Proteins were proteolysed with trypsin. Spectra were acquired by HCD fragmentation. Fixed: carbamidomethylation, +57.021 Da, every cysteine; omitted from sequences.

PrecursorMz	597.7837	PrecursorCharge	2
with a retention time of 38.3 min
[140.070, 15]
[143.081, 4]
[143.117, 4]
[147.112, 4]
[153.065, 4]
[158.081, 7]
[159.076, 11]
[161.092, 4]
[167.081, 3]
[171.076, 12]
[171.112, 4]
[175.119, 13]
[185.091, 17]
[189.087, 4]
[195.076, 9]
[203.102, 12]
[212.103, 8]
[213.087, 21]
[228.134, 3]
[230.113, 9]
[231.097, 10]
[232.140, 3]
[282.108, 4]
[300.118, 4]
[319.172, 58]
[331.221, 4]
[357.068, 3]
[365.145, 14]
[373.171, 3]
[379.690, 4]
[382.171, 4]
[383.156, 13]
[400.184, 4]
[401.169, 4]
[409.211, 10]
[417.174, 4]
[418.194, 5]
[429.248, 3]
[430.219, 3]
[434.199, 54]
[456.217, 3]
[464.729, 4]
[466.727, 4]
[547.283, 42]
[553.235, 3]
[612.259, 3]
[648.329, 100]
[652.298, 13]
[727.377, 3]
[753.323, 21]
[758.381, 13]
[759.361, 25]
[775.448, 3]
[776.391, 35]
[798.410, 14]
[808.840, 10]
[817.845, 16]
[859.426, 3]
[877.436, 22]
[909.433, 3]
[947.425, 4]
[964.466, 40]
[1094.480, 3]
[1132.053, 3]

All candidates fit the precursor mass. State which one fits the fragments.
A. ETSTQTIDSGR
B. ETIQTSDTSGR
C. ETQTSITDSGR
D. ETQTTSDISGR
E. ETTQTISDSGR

Option A. A count of matched b and y ions gives 10 for A, 5 for B, 7 for C, 6 for D and 6 for E.

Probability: 99%
Identified fragments:
int(TS-CO): 161.09
int(TS-H2O): 171.08
y1: 175.12
int(TS): 189.09
a2: 203.10
int(TQ-H2O): 212.10
b2-H2O: 213.09
int(TQ): 230.11
b2: 231.10
y2: 232.14
b3-H2O: 300.12
y3: 319.17
int(IDSG): 373.17
y7-H2O^2+: 379.69
b4-H2O: 401.17
y4-NH3: 417.17
int(TSTQ): 418.19
y8-H2O^2+: 430.22
y4: 434.20
y5: 547.28
y6: 648.33
y7-H2O: 758.38
y7-NH3: 759.36
y7: 776.39
y8-H2O: 859.43
y8: 877.44
y9: 964.47